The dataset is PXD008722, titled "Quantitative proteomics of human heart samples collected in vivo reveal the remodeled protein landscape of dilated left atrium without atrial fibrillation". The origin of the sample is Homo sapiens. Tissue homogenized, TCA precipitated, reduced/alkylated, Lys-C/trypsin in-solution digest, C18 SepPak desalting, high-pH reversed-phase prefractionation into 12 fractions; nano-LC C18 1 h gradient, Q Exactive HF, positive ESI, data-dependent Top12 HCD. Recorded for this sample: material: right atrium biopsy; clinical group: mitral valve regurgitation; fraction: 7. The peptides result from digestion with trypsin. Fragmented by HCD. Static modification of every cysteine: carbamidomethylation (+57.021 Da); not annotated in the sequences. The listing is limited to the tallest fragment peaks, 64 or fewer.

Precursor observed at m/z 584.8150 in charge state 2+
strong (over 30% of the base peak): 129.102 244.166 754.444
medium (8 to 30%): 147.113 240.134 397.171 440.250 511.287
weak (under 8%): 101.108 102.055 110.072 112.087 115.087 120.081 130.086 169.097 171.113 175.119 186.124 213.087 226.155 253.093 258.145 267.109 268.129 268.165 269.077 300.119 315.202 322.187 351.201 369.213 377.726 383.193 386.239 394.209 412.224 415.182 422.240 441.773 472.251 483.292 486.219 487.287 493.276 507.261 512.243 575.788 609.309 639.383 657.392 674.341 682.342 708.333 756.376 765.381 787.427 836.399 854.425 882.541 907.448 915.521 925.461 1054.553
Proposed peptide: (+27.99)-EEKPAVTAAPK
ID confidence: 65%
Fragment annotation: 101.108 [immonium K] | 102.055 [immonium E] | 129.102 [y1-18] | 130.086 [y1-17] | 147.113 [y1] | 169.097 [PA internal] | 171.113 [AV internal] | 226.155 [y2-18] | 240.134 [AAP internal] | 244.166 [y2] | 258.145 [EK internal] | 268.165 [PAV internal] | 269.077 [b2-18] | 315.202 [y3] | 369.213 [y4-17] | 377.726 [y8(2+)] | 383.193 [b7-18(2+)] | 386.239 [y4] | 397.171 [b3-18] | 415.182 [b3] | 440.250 [PAVTA internal] | 441.773 [y9(2+)] | 487.287 [y5] | 511.287 [PAVTAA internal] | 639.383 [y7-18] | 657.392 [y7] | 682.342 [b6] | 754.444 [y8] | 765.381 [b7-18] | 854.425 [b8] | 882.541 [y9] | 907.448 [b9-18] | 925.461 [b9]